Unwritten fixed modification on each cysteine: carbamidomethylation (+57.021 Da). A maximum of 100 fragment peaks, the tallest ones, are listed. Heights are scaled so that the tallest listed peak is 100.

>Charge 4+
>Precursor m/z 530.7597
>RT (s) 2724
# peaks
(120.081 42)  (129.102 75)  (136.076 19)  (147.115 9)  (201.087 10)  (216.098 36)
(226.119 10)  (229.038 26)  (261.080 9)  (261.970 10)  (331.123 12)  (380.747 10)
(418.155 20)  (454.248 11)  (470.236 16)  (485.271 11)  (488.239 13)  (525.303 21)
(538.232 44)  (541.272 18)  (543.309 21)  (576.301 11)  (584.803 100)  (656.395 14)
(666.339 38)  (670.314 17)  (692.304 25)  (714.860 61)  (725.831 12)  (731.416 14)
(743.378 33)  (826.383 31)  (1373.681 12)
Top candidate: KDM(ox)FPGPYPRTPEERAAAA
How sure: 90%
Modified residues: oxidation on M3
Calculated monoisotopic mass: 2119.0157 Da
Protein match: NADH dehydrogenase [ubiquinone] 1 beta subcomplex subunit 8, mitochondrial (NDUFB8, O95169)
Neutral mass: 2119.010 Da
Order not fixed by the main ion series: K1-F4, P9-A19
Peak labels: 120.081 [imm(F)], 136.076 [imm(Y)], 226.119 [b2-H2O], 538.232 [b4], 576.301 [y11-NH3++], 584.803 [y11++], 666.339 [y12++], 692.304 [b6], 714.860 [y13++], 743.378 [y14++]

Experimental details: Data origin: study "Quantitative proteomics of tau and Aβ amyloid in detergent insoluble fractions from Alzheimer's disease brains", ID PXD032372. The sample material stems from Homo sapiens. Recorded for this sample: material: frontal cortex; clinical group: Alzheimer's disease. Protease used: Lys-N. Recorded with HCD fragmentation (instrument: Orbitrap Eclipse).